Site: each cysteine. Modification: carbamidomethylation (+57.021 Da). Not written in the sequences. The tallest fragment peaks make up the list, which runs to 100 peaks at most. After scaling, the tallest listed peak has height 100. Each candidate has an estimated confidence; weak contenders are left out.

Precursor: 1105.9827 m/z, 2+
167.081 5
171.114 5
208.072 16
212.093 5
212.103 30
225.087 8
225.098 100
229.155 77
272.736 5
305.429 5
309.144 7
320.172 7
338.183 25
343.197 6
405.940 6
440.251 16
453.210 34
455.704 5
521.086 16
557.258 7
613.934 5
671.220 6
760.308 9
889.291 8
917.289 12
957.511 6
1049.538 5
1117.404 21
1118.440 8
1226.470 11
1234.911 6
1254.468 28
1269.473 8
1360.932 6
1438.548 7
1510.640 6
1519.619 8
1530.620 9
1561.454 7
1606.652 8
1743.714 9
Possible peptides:
* SHIDMGGCSGDHPSVSFPNPL (prob. 0.90)
Calculated mass: 2209.9521 Da | Backbone bonds with an ion: 9 of 20 | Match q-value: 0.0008 | From protein: Putative aminopeptidase W07G4.4 (lap-2, Q27245) | Order not shown by the fragments: S1-H2, M5-D11, P13-S14, V15-F17, P20-L21
Interpreted peaks:
| m/z | ion |
|---|---|
| 212.103 | int PN |
| 225.098 | b2 |
| 229.155 | y2 |
| 320.172 | b3-H2O |
| 338.183 | b3 |
| 343.197 | y3 |
| 440.251 | y4 |
| 453.210 | b4 |
| 760.308 | b15-H2O(2+) |
| 957.511 | y9 |
| 1117.404 | b11 |
| 1226.470 | a12 |
| 1254.468 | b12 |
| 1438.548 | b14 |
| 1519.619 | b15-H2O |
| 1606.652 | b16-H2O |

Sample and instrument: Origin (species): Caenorhabditis elegans. Conditions of this sample: strain: syp-4::ha(ie29); gfp::cosa-1(meIs8); genotype: HA-tagged SYP-4, GFP-tagged COSA-1; material: meiotic nuclei from germline; time: young adult (48 hours after L1); medium: peptone-enriched nematode growth medium with E. coli OP50; treatment: bait: anti-HA antibody (SYP-4::HA); extract: anti-HA immunoprecipitation, in-gel digestion. The protein sample was treated with chymotrypsin for digestion.